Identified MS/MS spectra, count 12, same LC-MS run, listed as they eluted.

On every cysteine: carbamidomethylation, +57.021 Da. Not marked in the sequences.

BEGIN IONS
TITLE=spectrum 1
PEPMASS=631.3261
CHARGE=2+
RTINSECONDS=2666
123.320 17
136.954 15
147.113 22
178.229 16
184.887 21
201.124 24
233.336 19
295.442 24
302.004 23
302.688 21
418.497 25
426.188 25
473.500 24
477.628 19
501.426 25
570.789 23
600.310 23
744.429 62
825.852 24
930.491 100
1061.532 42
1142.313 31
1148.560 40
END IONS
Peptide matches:
- ISMGEGQEVIAK (probable, 90%)
Modifications: none
Bonds covered: 5 of 11
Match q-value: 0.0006
Neutral mass: 1260.638 Da
Interpreted peaks: y1 at 147.113; b2 at 201.124; y7 at 744.429; y9 at 930.491; y10 at 1061.532; y11 at 1148.560

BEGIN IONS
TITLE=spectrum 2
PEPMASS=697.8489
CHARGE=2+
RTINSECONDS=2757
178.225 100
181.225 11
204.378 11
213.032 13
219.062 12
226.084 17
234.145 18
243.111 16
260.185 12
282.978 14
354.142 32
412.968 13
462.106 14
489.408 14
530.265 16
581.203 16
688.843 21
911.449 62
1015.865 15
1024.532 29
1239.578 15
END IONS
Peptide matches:
- QNQISNFSEISK (probable, 90%)
Modifications: none
Bonds covered: 4 of 11
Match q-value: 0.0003
Neutral mass: 1393.683 Da
Interpreted peaks: b2-NH3 at 226.084; y2 at 234.145; b2 at 243.111; b3-NH3 at 354.142; parent-H2O++ at 688.843; y8 at 911.449; y9 at 1024.532

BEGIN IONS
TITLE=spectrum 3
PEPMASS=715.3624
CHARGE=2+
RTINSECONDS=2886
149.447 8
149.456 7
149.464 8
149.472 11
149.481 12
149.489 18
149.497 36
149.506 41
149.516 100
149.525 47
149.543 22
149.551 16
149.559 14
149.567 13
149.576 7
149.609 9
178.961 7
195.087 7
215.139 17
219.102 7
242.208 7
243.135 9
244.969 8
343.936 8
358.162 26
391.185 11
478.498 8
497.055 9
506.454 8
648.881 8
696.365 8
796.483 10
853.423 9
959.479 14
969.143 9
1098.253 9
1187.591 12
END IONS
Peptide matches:
- IEDINNNIIDEK (probable, 90%)
Modifications: none
Bonds covered: 4 of 11
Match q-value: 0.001
Neutral mass: 1428.710 Da
Interpreted peaks: a2 at 215.139; b2 at 243.135; b3 at 358.162; y3 at 391.185; y8 at 959.479; y10 at 1187.591

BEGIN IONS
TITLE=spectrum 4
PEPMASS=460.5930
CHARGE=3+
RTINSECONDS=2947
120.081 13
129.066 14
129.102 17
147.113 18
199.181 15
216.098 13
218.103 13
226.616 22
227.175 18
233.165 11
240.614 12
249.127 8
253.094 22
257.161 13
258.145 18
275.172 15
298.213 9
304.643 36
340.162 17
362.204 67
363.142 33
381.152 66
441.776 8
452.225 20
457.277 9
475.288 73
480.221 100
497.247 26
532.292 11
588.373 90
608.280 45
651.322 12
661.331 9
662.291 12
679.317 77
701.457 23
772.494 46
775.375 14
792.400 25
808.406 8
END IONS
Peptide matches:
- HDQVQALLLSQK (confident, 99%)
Modifications: none
Bonds covered: 10 of 11
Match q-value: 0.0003
Neutral mass: 1378.757 Da
Interpreted peaks: y1-H2O at 129.102; y1 at 147.113; internal LL-CO at 199.181; internal SQ at 216.098; internal LL at 227.175; b4++ at 240.614; b2 at 253.094; y2-H2O at 257.161; y2-NH3 at 258.145; y2 at 275.172; internal ALL at 298.213; b5++ at 304.643; b6++ at 340.162; y3 at 362.204; b3-H2O at 363.142; b3 at 381.152; y8-H2O++ at 441.776; a4 at 452.225; y4-H2O at 457.277; y4 at 475.288; b4 at 480.221; y5 at 588.373; b5 at 608.280; a6 at 651.322; b6-NH3 at 662.291; b6 at 679.317; y6 at 701.457; y7 at 772.494; b7-NH3 at 775.375; b7 at 792.400

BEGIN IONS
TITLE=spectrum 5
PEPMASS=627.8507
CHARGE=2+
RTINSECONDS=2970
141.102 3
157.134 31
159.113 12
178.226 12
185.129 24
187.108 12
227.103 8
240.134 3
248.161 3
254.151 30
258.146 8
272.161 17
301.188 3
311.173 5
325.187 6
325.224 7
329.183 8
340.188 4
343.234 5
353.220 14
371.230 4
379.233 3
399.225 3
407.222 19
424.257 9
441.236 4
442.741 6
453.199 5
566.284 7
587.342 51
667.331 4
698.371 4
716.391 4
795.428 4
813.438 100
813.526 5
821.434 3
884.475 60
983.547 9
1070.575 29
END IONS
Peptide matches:
- ALSVAPEPELTK (confident, 99%)
Modifications: none
Bonds covered: 7 of 11
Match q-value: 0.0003
Neutral mass: 1253.687 Da
Interpreted peaks: a2 at 157.134; internal SV-CO at 159.113; b2 at 185.129; internal SV at 187.108; internal PE at 227.103; internal SVA-H2O at 240.134; y2 at 248.161; b3-H2O at 254.151; internal SVA at 258.146; b3 at 272.161; internal PEL at 340.188; y3-H2O at 343.234; b4-H2O at 353.220; b4 at 371.230; y7++ at 407.222; b5-H2O at 424.257; internal PELT at 441.236; y8++ at 442.741; internal PEPE at 453.199; internal PEPEL at 566.284; y5 at 587.342; internal PEPELT at 667.331; y6-H2O at 698.371; y6 at 716.391; y7-H2O at 795.428; y7 at 813.438; y8 at 884.475; y9 at 983.547; y10 at 1070.575

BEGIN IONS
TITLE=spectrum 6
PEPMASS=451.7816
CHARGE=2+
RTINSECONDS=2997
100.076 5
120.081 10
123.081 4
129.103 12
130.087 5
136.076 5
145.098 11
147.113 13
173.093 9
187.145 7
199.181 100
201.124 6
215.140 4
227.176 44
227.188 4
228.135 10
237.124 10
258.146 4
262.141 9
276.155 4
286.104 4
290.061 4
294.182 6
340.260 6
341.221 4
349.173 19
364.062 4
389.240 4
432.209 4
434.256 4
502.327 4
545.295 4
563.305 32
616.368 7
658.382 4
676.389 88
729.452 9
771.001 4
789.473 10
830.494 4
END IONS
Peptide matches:
- LIILTSDK (confident, 99%)
Modifications: none
Bonds covered: 6 of 7
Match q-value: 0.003
Neutral mass: 901.549 Da
Interpreted peaks: y1-H2O at 129.103; y1-NH3 at 130.087; y1 at 147.113; internal LT-CO at 187.145; a2 at 199.181; internal LT at 215.140; b2 at 227.176; y2 at 262.141; b3 at 340.260; y3 at 349.173; y4-H2O at 432.209; y5-H2O at 545.295; y5 at 563.305; y6-H2O at 658.382; y6 at 676.389; y7 at 789.473

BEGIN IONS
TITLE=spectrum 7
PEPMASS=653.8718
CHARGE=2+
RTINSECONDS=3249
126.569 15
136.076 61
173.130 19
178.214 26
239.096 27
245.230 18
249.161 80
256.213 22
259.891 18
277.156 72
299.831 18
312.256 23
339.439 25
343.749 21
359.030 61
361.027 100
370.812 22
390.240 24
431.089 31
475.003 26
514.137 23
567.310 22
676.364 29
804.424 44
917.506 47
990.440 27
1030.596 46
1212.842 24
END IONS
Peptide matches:
- YLLLQNSTINK (probable, 90%)
Modifications: none
Bonds covered: 4 of 10
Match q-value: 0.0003
Neutral mass: 1305.729 Da
Interpreted peaks: imm. Y at 136.076; a2 at 249.161; b2 at 277.156; b3 at 390.240; y6 at 676.364; y7 at 804.424; y8 at 917.506; y9 at 1030.596

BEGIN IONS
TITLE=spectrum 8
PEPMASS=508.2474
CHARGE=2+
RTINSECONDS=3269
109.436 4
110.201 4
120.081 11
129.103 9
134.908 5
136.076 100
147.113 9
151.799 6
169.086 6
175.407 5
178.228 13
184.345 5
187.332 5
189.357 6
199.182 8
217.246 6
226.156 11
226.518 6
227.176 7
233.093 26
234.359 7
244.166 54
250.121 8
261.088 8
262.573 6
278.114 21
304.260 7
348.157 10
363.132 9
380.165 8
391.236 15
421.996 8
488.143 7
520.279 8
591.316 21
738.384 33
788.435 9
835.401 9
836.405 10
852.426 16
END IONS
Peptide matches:
- YNFAEFPK (confident, 99%)
Modifications: none
Bonds covered: 7 of 7
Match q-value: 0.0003
Neutral mass: 1014.480 Da
Interpreted peaks: imm. F at 120.081; y1-H2O at 129.103; imm. Y at 136.076; y1 at 147.113; y2-H2O at 226.156; y2 at 244.166; a2 at 250.121; b2-NH3 at 261.088; b2 at 278.114; internal FAE at 348.157; y3 at 391.236; y4 at 520.279; y5 at 591.316; y6 at 738.384; y7-NH3 at 835.401; y7 at 852.426

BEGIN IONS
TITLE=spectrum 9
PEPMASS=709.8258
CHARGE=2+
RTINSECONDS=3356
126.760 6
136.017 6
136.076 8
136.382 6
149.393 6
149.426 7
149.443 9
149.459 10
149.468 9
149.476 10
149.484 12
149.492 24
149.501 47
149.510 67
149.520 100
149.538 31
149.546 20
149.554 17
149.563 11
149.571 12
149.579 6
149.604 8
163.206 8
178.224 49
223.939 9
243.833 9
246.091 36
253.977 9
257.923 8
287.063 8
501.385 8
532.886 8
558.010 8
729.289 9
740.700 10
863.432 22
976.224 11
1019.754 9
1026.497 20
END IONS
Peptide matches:
- MNFYTNVECIK (probable, 90%)
Modifications: only the fixed ones
Bonds covered: 3 of 10
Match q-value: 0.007
Neutral mass: 1417.637 Da
Interpreted peaks: imm. Y at 136.076; b2 at 246.091; y7 at 863.432; y8 at 1026.497

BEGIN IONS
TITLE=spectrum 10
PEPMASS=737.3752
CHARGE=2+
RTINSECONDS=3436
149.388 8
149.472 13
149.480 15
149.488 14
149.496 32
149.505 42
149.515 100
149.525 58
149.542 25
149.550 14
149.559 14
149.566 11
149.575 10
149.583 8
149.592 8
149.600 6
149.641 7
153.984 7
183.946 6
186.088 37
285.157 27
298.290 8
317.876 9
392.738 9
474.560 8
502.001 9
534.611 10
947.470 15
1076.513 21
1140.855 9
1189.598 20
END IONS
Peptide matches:
- ANVLENISEEDLK (probable, 90%)
Modifications: none
Bonds covered: 4 of 12
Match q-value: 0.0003
Neutral mass: 1472.736 Da
Interpreted peaks: b2 at 186.088; b3 at 285.157; y8 at 947.470; y9 at 1076.513; y10 at 1189.598

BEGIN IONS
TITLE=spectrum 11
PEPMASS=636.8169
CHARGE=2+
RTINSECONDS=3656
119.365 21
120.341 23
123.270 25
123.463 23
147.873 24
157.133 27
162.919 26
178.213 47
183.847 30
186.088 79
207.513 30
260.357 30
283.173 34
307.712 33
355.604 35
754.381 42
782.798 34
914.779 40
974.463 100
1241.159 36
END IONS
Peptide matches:
- NAIGYPSFEFK (probable, 90%)
Modifications: none
Bonds covered: 3 of 10
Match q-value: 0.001
Neutral mass: 1271.619 Da
Interpreted peaks: b2 at 186.088; y6 at 754.381; y8 at 974.463

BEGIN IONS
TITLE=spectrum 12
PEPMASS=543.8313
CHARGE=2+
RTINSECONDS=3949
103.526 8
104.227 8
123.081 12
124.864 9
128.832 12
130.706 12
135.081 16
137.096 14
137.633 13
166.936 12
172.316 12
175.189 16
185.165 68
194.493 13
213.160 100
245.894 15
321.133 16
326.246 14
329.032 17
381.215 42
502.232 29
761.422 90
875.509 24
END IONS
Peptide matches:
- VLIPQFEIK (probable, 85%)
Modifications: none
Bonds covered: 2 of 8
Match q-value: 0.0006
Neutral mass: 1085.648 Da
Interpreted peaks: a2 at 185.165; b2 at 213.160; b3 at 326.246; y6++ at 381.215; internal PQFE at 502.232; y6 at 761.422

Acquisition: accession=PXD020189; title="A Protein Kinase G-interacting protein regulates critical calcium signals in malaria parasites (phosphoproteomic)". Sampled organism(s): Plasmodium berghei ANKA. Experimental condition: strain: ANKA. Proteins were proteolysed with trypsin. Instrument used: Orbitrap Fusion Lumos.